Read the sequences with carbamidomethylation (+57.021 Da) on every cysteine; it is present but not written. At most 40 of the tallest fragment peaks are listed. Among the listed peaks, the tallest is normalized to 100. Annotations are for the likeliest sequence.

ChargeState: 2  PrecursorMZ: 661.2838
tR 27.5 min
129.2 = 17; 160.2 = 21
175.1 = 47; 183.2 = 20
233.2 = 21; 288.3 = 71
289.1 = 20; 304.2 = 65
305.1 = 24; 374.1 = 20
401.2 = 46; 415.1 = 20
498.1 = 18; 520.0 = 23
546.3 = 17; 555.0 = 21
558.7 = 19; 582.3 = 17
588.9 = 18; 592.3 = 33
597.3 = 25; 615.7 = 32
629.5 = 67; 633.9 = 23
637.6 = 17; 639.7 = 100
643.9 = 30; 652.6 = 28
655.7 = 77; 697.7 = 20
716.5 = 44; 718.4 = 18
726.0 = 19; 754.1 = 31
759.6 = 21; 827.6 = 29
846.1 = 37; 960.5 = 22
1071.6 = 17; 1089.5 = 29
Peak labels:
  175.1 y1 +R
  304.2 y2 +E
  401.2 y3 +P
  716.5 y6 +TVD
  960.5 y8 +DE
  1089.5 y9 +E
  233.2 b2 +MT
  597.3 y5-H2O
  1071.6 y9-H2O
  652.6 p-H2O++
Best match: MTEDETVDPER, 0.99
Mods: none
Formula: C52H84N14O24S
Explained intensity: 28%
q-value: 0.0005

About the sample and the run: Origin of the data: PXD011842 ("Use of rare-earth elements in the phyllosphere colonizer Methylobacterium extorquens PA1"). The analysed material came from Methylorubrum extorquens PA1. The sample: strain: PA1; material: bacterial cells. Proteins were cut into peptides with trypsin. Fragment spectra were generated by HCD and measured on Orbitrap Fusion. Fragments were measured at unit resolution, so match them within 0.5 m/z.